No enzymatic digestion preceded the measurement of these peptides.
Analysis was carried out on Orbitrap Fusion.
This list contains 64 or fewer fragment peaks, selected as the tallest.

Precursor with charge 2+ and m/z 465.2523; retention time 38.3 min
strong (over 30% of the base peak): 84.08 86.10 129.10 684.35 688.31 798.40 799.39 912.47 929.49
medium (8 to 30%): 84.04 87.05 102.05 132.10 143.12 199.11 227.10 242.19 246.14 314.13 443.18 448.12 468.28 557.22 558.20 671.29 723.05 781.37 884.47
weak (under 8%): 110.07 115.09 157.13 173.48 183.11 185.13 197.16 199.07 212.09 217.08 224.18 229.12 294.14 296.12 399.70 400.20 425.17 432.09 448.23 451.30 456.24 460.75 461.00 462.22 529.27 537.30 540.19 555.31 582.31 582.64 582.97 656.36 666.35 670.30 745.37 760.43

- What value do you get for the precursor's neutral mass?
  928.490 Da [(m/z − 1.00728) × 2].

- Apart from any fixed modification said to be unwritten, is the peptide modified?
  No, nothing to report.

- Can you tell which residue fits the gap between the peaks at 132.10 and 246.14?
  Taking the difference yields 114.04, in agreement with asparagine (N), residue mass 114.04.

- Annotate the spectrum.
  y(1) 132.10 | y(2) 246.14 | y(4) 462.22 | y(6) 688.31 | b(2) 242.19 | b(4) 468.28 | b(5) 555.31 | b(6) 684.35 | b(7) 798.40 | b(7)++ 399.70 | y(2)-NH3 229.12 | y(6)-H2O 670.30 | y(6)-NH3 671.29 | b(2)-H2O 224.18 | b(5)-H2O 537.30 | b(6)-H2O 666.35 | b(7)-NH3 781.37 | a(6) 656.36 | precursor-H2O++ 456.24 | precursor 929.49 | internal PES-H2O 296.12 | internal PES 314.13 | internal PESE 443.18 | internal PESEN 557.22 | immonium E-H2O 84.04 | immonium K-NH3 84.08 | immonium L/I 86.10 | immonium N 87.05 | immonium E 102.05

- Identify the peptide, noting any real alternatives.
  KLPESENL (prob. 99%)

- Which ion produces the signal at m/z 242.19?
  The peak at m/z 242.19 belongs to b(2), i.e. the first 2 residues (KL), charge 1+.

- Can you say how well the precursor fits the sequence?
  The m/z should be 465.2506 in theory, so the error is +3.7 ppm.

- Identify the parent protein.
  Fatty acid synthase (FASN, P49327), residues 12 to 19.